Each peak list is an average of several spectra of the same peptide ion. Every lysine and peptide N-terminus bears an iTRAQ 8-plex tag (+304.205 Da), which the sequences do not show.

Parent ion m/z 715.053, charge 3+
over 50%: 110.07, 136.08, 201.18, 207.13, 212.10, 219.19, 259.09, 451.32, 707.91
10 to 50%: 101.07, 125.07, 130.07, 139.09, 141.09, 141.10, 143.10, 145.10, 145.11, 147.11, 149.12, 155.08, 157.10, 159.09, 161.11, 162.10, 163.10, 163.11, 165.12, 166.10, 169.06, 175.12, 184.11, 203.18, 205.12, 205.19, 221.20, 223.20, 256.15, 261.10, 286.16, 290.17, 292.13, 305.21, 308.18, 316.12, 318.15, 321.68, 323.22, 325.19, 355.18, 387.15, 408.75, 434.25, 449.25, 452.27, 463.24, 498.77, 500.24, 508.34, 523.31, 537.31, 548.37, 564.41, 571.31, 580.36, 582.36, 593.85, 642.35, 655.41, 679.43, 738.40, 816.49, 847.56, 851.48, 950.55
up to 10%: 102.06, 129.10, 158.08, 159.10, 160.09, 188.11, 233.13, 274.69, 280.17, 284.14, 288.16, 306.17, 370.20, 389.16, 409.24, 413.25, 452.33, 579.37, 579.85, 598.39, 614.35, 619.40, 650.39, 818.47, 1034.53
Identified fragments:
mz,ion
451.32,y1+
598.39,y2+
655.41,y3+
818.47,y4+
1034.53,y6+
434.25,b1+
571.31,b2+
286.16,b2++
642.35,b3+
321.68,b3++
370.20,b4++
463.24,b5++
498.77,b6++
614.35,a3+
355.18,internal-APW
102.06,Imm-E
110.07,Imm-H
136.08,Imm-Y
159.09,Imm-W
305.21,intact tag
452.33,y1+ isotope
Proposed peptides:
1. EHAPWALTDYGFK: 99%
Matched intensity: 25% | Backbone bonds with an ion: 11 of 12 | Order taken from the database: T8-D9

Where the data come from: The sample analysed here came from Escherichia coli. Fragmented by HCD.